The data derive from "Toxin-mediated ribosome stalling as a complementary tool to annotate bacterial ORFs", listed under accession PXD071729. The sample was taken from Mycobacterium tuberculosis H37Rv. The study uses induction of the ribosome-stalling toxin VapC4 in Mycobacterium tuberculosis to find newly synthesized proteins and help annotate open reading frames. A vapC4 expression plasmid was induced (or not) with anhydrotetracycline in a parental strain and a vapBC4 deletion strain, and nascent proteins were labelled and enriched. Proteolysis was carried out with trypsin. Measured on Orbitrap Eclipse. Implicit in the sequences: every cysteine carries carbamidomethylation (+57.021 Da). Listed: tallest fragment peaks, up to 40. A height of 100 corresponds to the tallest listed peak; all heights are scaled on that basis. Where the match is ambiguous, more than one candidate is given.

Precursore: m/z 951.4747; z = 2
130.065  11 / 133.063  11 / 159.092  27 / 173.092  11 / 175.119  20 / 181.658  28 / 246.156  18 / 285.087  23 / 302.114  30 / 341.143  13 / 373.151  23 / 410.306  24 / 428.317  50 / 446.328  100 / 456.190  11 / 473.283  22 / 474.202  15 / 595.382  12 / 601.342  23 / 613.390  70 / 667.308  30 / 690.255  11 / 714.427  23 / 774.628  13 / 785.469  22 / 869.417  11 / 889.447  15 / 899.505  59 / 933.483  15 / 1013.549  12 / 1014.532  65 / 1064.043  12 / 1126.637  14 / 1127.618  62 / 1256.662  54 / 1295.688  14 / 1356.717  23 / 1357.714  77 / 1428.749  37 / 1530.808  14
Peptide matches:
1. WDATATELN(deam)NALQNLAR 95%
Mods: deamidation on N9 | Molecular formula: C81H128N24O29 | Explained intensity: 53% | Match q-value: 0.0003 | From protein: 6 kDa early secretory antigenic target (esxA, P9WNK7) | Position in protein: 58-74 | Species: Mycobacterium tuberculosis
Matched peaks: 1357.714 = y12, 1014.532 = y9, 1127.618 = y10, 899.505 = y8, 1256.662 = y11, 1428.749 = y13, 302.114 = b2, 159.092 = imm W, 714.427 = y6, 373.151 = b3, 601.342 = y5, 473.283 = y4, 785.469 = y7, 175.119 = y1, 246.156 = y2, 474.202 = b4, 456.190 = b4-H2O, 173.092 = int. AT